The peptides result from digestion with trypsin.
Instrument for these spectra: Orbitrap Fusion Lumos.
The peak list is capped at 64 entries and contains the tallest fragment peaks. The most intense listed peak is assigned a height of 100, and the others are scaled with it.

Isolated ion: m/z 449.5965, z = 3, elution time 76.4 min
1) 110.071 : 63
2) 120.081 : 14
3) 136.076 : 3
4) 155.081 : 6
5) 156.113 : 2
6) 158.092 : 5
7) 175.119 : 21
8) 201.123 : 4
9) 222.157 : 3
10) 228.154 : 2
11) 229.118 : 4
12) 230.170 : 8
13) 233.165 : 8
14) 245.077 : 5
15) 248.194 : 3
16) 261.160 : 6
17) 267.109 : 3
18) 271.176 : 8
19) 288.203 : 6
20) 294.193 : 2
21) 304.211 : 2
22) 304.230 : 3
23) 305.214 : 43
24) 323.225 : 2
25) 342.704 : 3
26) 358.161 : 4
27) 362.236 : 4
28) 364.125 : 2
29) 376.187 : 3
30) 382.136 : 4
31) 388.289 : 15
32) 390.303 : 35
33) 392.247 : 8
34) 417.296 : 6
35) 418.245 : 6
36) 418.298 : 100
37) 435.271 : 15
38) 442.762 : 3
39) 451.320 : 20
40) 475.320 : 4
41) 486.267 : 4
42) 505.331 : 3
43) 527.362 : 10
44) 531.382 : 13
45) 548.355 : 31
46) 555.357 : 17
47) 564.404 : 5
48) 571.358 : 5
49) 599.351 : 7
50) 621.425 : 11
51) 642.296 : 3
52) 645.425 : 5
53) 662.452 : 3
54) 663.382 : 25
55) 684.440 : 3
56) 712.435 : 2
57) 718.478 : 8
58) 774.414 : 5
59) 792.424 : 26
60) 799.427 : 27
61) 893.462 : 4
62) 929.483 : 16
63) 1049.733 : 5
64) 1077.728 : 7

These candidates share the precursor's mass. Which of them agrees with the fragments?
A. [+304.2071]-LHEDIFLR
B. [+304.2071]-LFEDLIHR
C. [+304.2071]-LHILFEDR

(A)
b and y ion matches: 11 for A, 3 for B and 5 for C.

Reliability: very strong, 99%
Peak labels:
- 110.071: imm H
- 120.081: imm F
- 158.092: y1-NH3
- 175.119: y1
- 201.123: internal-DI-CO
- 229.118: internal-DI
- 233.165: internal-IF-CO
- 245.077: internal-ED
- 261.160: internal-IF
- 267.109: internal-HE
- 271.176: y2-NH3
- 288.203: y2
- 305.214: intact tag
- 342.704: b3^2
- 358.161: internal-EDI
- 364.125: internal-HED-H2O
- 376.187: internal-DIF
- 382.136: internal-HED
- 390.303: a1
- 418.245: y3-NH3
- 418.298: b1
- 435.271: y3
- 527.362: a2
- 548.355: y4
- 555.357: b2
- 663.382: y5
- 774.414: y6-H2O
- 792.424: y6
- 799.427: b4
- 929.483: y7